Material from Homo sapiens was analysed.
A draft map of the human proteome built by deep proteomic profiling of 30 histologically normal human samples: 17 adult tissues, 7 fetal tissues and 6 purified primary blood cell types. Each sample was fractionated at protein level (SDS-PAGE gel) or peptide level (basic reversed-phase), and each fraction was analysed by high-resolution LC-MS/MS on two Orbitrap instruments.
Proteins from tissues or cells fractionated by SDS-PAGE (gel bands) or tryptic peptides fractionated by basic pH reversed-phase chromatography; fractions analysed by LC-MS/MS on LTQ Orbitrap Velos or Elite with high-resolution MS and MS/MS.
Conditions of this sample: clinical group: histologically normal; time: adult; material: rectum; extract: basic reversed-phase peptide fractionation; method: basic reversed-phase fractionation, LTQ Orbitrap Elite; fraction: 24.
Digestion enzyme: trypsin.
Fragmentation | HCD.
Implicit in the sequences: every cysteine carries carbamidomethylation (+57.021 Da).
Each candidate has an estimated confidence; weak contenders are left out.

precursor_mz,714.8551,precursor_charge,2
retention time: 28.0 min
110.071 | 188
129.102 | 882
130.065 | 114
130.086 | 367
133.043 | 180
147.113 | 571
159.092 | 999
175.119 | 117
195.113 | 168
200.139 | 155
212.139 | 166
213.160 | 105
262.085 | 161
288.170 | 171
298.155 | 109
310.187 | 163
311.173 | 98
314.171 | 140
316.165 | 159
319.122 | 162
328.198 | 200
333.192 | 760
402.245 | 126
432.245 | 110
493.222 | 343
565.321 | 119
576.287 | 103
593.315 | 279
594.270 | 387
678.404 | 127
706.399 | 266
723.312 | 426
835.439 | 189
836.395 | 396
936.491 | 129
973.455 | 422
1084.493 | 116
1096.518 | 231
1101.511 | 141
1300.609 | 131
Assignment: KAQQHIETCWK
Assignment confidence: 0.99
Modified residues: only the fixed ones
Formula: C62H97N19O18S
Calculated monoisotopic mass: 1427.6980 Da
Bond coverage: 10 of 10
From protein: Formin-binding protein 1 (FNBP1, Q96RU3)
Neutral mass: 1427.696 Da
Annotation:
ion	m/z
H immonium	110.071
y1-H2O	129.102
y1-NH3	130.086
C(cam) immonium	133.043
y1	147.113
W immonium	159.092
b2	200.139
internal TC	262.085
b3-H2O	310.187
b3-NH3	311.173
y2-NH3	316.165
b3	328.198
y2	333.192
y3	493.222
a5	565.321
b5-NH3	576.287
b5	593.315
y4	594.270
a6	678.404
b6	706.399
y5	723.312
b7	835.439
y6	836.395
b8	936.491
y7	973.455
y8-NH3	1084.493
b9	1096.518
y8	1101.511
y10	1300.609